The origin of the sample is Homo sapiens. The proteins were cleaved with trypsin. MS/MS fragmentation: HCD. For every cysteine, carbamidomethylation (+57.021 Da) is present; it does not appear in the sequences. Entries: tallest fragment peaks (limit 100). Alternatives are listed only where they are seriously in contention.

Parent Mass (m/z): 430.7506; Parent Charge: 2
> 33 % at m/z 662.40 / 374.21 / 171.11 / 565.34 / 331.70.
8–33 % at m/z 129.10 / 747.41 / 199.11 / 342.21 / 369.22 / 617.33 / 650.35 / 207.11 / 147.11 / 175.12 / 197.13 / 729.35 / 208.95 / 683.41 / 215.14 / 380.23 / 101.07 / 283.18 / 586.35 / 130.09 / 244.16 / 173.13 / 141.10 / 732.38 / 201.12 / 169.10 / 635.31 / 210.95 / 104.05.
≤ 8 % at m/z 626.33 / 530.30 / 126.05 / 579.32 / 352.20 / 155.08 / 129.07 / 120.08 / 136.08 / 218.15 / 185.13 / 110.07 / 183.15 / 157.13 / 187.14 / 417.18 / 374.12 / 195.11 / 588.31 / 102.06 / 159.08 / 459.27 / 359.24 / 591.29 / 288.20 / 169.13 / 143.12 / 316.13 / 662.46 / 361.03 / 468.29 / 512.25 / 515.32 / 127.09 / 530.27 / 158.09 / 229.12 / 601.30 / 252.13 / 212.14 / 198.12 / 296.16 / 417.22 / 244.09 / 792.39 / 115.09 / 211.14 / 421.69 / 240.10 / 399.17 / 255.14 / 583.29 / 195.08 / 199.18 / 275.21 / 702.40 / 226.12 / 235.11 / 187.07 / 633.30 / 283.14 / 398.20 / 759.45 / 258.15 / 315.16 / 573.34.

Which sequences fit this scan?
TPPPVPPR (0.90)

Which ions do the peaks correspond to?
175.12 -> y1 | 369.22 -> y3 | 468.29 -> y4 | 565.34 -> y5 | 283.18 -> y5^2+ | 662.40 -> y6 | 331.70 -> y6^2+ | 759.45 -> y7 | 380.23 -> y7^2+ | 199.11 -> b2 | 296.16 -> b3 | 158.09 -> y1-NH3 | 255.14 -> y2-NH3 | 352.20 -> y3-NH3 | 171.11 -> a2

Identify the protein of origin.
Disks large-associated protein 1 (DLGAP1, O14490), residues 541 to 548; the same sequence is also encoded elsewhere (other genes: 2).